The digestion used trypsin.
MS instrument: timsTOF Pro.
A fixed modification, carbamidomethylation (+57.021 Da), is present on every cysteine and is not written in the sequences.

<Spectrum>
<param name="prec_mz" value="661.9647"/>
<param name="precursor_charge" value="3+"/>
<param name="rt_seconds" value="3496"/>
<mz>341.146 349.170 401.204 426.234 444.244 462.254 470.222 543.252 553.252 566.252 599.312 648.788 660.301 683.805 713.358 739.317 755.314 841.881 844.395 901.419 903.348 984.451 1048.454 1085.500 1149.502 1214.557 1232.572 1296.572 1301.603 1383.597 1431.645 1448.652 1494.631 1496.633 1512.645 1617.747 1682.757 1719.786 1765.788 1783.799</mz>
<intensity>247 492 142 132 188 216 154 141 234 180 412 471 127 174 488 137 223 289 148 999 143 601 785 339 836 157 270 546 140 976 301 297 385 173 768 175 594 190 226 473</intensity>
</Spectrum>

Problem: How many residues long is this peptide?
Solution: The peptide has 18 residues.

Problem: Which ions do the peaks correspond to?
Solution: y3 +SDK 349.170 | y4 +L 462.254 | y5 +H 599.312 | y6 +N 713.358 | y7 +M 844.395 | y8 +G 901.419 | y9 +M(+15.99) 1048.454 | y10 +T 1149.502 | y11 +F 1296.572 | y11 2+ 648.788 | y12 +S 1383.597 | y13 +E 1512.645 | y15 +GL 1682.757 | y15 2+ 841.881 | y16 +T 1783.799 | y4-H2O 444.244 | y9-CH4SO 984.451 | y10-CH4SO 1085.500 | y10-H2O 2+ 566.252 | y11-CH4SO 1232.572 | y13-CH4SO 1448.652 | y13-H2O 1494.631 | y16-H2O 1765.788 | b4-H2O 341.146 | internal ETGL 401.204

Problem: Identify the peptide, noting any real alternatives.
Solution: AETGLESFTM(+15.99)GMNHLSDK, very high

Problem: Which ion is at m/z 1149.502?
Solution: It is y10 at m/z 1149.502: the last 10 residues (TMGMNHLSDK), charge 1+.

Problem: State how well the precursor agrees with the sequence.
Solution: Calc. m/z 661.9644, error +0.4 ppm.

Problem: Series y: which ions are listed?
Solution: y3, y4, y5, y6, y7, y8, y9, y10, y11, y12, y13, y15 and y16.

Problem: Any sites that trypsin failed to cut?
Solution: No missed sites.